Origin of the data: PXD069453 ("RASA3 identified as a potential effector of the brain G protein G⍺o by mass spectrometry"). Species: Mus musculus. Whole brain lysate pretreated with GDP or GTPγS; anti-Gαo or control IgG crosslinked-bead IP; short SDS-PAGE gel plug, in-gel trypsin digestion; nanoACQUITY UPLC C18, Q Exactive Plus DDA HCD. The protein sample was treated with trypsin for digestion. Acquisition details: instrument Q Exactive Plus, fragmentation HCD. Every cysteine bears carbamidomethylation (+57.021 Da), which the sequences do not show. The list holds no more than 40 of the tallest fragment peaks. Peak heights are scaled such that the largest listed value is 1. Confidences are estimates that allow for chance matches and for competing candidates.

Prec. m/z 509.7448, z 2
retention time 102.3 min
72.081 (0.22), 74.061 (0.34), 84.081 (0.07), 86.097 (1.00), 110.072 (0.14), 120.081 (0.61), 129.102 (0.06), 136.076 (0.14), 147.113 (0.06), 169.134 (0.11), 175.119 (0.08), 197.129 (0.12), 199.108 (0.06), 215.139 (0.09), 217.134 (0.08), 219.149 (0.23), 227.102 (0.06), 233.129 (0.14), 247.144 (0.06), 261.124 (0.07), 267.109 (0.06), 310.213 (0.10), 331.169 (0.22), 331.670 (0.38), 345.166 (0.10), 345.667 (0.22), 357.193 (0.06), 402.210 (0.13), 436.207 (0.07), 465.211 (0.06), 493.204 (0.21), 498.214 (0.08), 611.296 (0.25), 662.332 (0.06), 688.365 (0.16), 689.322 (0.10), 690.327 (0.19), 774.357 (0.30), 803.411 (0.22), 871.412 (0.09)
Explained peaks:
  86.097 immonium L/I
  120.081 immonium F
  136.076 immonium Y
  175.119 y1
  217.134 a2
  436.207 y6 2+
  498.214 y3
  611.296 y4
  774.357 y5
  871.412 y6
Peptide: FPYLCYR
Estimated probability: 99%
Modifications: only the fixed ones
Chemical formula: C49H67N11O11S
Calculated mass: 1017.4742 Da
Bond coverage: 5 of 6
Precursor neutral mass: 1017.475 Da
Order not fixed by the main ion series: C5-Y6